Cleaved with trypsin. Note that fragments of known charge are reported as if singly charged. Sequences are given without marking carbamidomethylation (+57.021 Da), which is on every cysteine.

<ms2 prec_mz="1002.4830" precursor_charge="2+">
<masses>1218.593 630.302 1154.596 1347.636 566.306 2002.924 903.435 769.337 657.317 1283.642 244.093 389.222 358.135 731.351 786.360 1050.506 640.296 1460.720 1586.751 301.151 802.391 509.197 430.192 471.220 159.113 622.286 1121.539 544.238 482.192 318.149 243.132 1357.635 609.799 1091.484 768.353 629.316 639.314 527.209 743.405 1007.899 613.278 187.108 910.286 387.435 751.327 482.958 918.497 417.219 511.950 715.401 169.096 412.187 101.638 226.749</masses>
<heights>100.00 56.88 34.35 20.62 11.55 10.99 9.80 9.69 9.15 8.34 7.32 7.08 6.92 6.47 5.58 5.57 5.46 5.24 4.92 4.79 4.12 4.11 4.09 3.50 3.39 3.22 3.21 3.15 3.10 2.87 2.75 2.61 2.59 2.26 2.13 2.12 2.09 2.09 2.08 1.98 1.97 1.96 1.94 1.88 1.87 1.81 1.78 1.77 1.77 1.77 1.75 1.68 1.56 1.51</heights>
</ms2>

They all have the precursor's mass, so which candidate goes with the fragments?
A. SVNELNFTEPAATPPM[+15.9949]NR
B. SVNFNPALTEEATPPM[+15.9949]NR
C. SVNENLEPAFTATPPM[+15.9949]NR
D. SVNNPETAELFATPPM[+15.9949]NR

Pick C, SVNENLEPAFTATPPM[+15.9949]NR. A count of matched b and y ions gives 8 for A, 5 for B, 16 for C and 5 for D.

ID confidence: 99%
Interpreted peaks: a2 = 159.11 | b2-H2O = 169.10 | b2 = 187.11 | LE internal = 243.13 | NE internal = 244.09 | b3 = 301.15 | NEN internal = 358.14 | b4-H2O = 412.19 | b4 = 430.19 | NENL internal = 471.22 | b5-NH3 = 527.21 | b5 = 544.24 | y5-CH4SO = 566.31 | y11²⁺ = 609.80 | y5-NH3 = 613.28 | y5 = 630.30 | b6-H2O = 639.31 | b6-NH3 = 640.30 | b6 = 657.32 | y6 = 731.35 | b7-H2O = 768.35 | b7-NH3 = 769.34 | b7 = 786.36 | y7 = 802.39 | y8 = 903.44 | y9 = 1050.51 | y10 = 1121.54 | y11-CH4SO = 1154.60 | y11 = 1218.59 | y12-CH4SO = 1283.64 | y12 = 1347.64 | b13-NH3 = 1357.64 | y13 = 1460.72